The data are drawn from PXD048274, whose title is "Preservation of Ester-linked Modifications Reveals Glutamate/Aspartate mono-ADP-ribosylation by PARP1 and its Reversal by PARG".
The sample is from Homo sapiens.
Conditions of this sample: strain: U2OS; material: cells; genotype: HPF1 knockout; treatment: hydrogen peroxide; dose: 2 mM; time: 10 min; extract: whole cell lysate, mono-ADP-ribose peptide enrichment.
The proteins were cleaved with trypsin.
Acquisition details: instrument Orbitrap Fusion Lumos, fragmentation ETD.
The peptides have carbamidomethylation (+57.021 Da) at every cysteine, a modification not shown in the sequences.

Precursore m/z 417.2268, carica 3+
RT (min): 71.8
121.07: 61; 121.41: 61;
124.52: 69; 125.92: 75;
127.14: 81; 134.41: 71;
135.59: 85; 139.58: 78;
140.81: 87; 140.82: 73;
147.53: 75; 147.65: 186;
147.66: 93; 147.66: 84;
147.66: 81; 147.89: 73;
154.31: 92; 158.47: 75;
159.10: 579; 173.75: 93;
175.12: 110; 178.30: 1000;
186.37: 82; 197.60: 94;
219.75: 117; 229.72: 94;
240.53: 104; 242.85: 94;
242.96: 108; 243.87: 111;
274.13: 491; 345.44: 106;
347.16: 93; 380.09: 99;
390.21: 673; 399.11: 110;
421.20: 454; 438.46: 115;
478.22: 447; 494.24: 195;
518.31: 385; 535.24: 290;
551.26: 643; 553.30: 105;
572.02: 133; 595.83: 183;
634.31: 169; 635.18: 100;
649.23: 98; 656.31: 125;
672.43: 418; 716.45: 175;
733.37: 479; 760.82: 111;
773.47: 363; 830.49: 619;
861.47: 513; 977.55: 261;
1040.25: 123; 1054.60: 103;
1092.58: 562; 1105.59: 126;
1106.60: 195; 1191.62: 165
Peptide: QFPKVVGGFDR (prob. 99%)
Modified residues: none
Molecular formula: C58H88N16O15
Calculated mass: 1248.6615 Da
Mass error: -2.3 ppm
Cleavages seen: 9 of 10
From protein: 28S rRNA (cytosine(4447)-C(5))-methyltransferase (NOP2, P46087)
Species: Homo sapiens
Neutral mass: 1248.659 Da
Order taken from the database: F2-P3
Identified fragments: 175.12 = y1+ +R; 494.24 = y4+ +GFD; 551.26 = y5+ +G; 159.10 = z1+ +R; 274.13 = z2+ +D; 421.20 = z3+ +F; 478.22 = z4+ +G; 535.24 = z5+ +G; 634.31 = z6+ +V; 733.37 = z7+ +V; 861.47 = z8+ +K; 1105.59 = z10+ +FP; 553.30 = z10++; 390.21 = c3+ +QFP; 518.31 = c4+ +K; 716.45 = c6+ +VV; 773.47 = c7+ +G; 830.49 = c8+ +G; 977.55 = c9+ +F; 1092.58 = c10+ +D; 1106.60 = z10+H+